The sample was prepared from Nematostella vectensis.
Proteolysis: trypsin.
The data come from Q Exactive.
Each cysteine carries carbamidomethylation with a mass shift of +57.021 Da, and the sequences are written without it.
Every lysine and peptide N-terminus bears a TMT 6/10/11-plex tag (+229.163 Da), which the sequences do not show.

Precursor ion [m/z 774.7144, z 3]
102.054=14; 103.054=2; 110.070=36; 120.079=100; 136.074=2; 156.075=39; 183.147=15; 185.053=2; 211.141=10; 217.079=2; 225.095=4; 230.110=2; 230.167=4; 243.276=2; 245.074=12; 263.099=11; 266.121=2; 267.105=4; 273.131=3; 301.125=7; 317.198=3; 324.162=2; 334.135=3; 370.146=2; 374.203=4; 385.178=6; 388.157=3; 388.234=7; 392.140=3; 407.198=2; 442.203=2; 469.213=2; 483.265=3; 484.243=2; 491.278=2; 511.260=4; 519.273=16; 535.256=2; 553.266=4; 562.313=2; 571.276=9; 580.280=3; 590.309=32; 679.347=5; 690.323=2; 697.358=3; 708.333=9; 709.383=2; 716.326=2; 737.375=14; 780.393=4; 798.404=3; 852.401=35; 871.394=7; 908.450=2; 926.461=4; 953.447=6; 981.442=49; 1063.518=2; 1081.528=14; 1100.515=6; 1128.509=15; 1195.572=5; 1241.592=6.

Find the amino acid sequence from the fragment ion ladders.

In neutral form, the 3+ precursor at m/z 774.7144 has a mass of 2321.121 Da.

y-ion series, C-terminus onward, starting at 19.018 (water plus a proton):
y1 156.075: +137.057 = H
y3 385.178: +229.103 = perhaps Q + T (order unknown)
y4 484.243: +99.065 = V
y5 571.276: +87.033 = S
y6 708.333: +137.057 = H
y7 871.394: +163.061 = Y
y9 1081.528: +210.134 = perhaps L/I + P (order unknown)
From the end of the y ladder to the whole peptide (MH+): 1240.60 = a gap, not read here

b series read N-terminus first; origin at a proton (1.007):
b1 317.198: +316.191 = S with the terminal +229.16
b2 388.234: +71.036 = A
b3 519.273: +131.039 = M
b4 590.309: +71.036 = A
b5 737.375: +147.066 = F
b6 852.401: +115.026 = D
b7 981.442: +129.041 = E
b8 1128.509: +147.067 = F
b9 1241.592: +113.083 = L/I

Partial sequence: SAMAFDEFL[gap 210.134]YHSV[gap 229.103]H. L is written for L/I.

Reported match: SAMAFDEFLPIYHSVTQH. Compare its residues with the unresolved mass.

PI weighs 210.137, for the gap of 210.134.
TQ weighs 229.106, for the gap of 229.103.
The peptide's calculated mass is 2321.135 Da.

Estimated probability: 99%
Interpreted peaks: 102.054 = immonium E, 110.070 = immonium H, 120.079 = immonium F, 136.074 = immonium Y, 156.075 = y1, 183.147 = internal LP-CO, 211.141 = internal LP, 217.079 = internal DE-CO, 225.095 = internal HS, 230.110 = internal TQ, 230.167 = whole tag, 245.074 = internal DE, 263.099 = internal FD, 266.121 = y2-H2O, 267.105 = y2-NH3, 273.131 = internal YH-CO, 301.125 = internal YH, 317.198 = b1, 324.162 = internal HSV, 334.135 = internal AFD, 370.146 = internal YHS-H2O, 374.203 = internal PIY, 385.178 = y3, 388.157 = internal YHS, 388.234 = b2, 392.140 = internal FDE, 484.243 = y4, 491.278 = a3, 511.260 = internal PIYH, 519.273 = b3, 553.266 = y5-H2O, 562.313 = a4, 571.276 = y5, 590.309 = b4, 690.323 = y6-H2O, 697.358 = internal PIYHSV, 708.333 = y6, 709.383 = a5, 737.375 = b5, 852.401 = b6, 871.394 = y7, 953.447 = a7, 981.442 = b7, 1063.518 = y9-H2O, 1081.528 = y9, 1100.515 = a8, 1128.509 = b8, 1241.592 = b9